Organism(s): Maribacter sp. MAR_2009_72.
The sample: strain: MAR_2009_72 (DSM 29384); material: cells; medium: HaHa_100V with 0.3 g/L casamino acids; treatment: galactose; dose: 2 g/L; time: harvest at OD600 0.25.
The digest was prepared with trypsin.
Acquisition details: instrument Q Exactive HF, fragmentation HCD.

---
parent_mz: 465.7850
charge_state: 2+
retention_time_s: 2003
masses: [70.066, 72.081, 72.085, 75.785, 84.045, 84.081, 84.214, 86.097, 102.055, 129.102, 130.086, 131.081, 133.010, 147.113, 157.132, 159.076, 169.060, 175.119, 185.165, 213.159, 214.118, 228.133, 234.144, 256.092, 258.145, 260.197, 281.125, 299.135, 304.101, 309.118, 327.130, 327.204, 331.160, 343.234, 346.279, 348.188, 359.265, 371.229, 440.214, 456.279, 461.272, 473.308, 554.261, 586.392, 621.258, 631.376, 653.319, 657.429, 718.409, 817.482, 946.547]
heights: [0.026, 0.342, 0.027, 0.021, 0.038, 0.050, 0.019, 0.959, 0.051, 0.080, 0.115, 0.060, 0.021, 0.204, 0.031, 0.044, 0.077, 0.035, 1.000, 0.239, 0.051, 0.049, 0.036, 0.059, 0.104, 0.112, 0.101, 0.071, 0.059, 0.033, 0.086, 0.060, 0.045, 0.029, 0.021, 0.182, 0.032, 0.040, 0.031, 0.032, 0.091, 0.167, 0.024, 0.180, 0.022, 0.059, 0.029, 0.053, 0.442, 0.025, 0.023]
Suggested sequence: LVSGLINSK
ID confidence: confident
Could also be: none found
PTMs: none
Molecular formula: C41H75N11O13
Calculated monoisotopic mass: 929.5546 Da
Mass error: +0.9 ppm
Share of listed intensity explained: 70%
Fragment matches:
- 147.11: y1
- 234.14: y2
- 348.19: y3
- 461.27: y4
- 631.38: y6
- 718.41: y7
- 817.48: y8
- 213.16: b2
- 129.10: y1-H2O
- 130.09: y1-NH3
- 331.16: y3-NH3
- 185.17: a2
- 228.13: int IN
- 258.15: int SGL
- 371.23: int SGLI
- 72.08: immonium V
- 84.08: immonium K-NH3
- 86.10: immonium L/I